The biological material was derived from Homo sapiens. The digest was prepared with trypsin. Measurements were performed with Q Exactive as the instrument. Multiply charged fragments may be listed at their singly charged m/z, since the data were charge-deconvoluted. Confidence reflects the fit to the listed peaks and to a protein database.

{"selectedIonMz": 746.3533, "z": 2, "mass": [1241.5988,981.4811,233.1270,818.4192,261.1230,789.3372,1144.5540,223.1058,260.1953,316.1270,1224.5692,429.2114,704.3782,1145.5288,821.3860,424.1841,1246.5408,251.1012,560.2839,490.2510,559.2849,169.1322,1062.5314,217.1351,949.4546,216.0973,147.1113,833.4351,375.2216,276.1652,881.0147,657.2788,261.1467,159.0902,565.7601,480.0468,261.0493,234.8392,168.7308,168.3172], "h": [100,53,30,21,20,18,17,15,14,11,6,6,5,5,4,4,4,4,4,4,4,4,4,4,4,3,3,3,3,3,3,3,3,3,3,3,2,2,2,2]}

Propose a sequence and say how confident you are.
- YSPYYNTIDDLK	99%

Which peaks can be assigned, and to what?
147.1113 → y1
260.1953 → y2
375.2216 → y3
490.2510 → y4
704.3782 → y6
818.4192 → y7
981.4811 → y8
1144.5540 → y9
1241.5988 → y10
251.1012 → b2
1224.5692 → y10-17
223.1058 → a2
216.0973 → internal-NT
233.1270 → internal-PY-28
261.1230 → internal-PY
424.1841 → internal-PYY

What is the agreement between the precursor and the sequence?
A theoretical m/z of 746.3537 puts the error at -0.6 ppm.

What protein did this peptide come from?
Keratin, type I cytoskeletal 9 (KRT9, P35527), residues 201 to 212.

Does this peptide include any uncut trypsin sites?
None.